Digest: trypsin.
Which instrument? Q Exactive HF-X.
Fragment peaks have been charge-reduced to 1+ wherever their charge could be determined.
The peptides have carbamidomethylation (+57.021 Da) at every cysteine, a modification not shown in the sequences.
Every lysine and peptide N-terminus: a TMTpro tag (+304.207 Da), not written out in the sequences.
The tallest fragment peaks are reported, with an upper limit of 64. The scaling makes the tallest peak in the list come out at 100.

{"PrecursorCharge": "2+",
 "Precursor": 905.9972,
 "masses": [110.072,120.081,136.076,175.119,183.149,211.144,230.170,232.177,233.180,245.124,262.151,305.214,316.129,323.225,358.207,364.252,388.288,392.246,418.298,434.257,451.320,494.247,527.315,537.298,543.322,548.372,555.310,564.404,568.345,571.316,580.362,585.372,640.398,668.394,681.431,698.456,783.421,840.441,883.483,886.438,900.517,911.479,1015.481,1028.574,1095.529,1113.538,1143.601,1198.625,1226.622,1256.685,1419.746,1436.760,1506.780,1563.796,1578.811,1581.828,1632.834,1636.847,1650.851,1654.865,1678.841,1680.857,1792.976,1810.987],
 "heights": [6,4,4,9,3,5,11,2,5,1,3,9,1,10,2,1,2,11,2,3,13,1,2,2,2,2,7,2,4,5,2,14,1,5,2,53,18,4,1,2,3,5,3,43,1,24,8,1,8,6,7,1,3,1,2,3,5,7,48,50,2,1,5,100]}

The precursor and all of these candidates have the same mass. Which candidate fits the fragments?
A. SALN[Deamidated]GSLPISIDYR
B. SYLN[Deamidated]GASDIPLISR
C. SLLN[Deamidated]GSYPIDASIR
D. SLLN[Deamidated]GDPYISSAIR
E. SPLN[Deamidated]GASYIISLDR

B. The b and y ion matches total 4 for A, 18 for B, 5 for C, 4 for D and 4 for E.

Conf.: 0.99
Fragment matches:
136.076 → immonium Y
175.119 → y1
183.149 → int. IP-CO
211.144 → int. IP
245.124 → y2-NH3
262.151 → y2
305.214 → intact tag
358.207 → y3-NH3
364.252 → a1
392.246 → b1
527.315 → a2
537.298 → b2-H2O
555.310 → b2
568.345 → y5-NH3
585.372 → y5
640.398 → a3
668.394 → b3
681.431 → y6-NH3
698.456 → y6
783.421 → b4
840.441 → b5
883.483 → y8-NH3
900.517 → y8
911.479 → b6
1028.574 → y10
1095.529 → b8-H2O
1113.538 → b8
1143.601 → y11
1198.625 → a9
1226.622 → b9
1256.685 → y12
1419.746 → y13
1436.760 → b11
1810.987 → precursor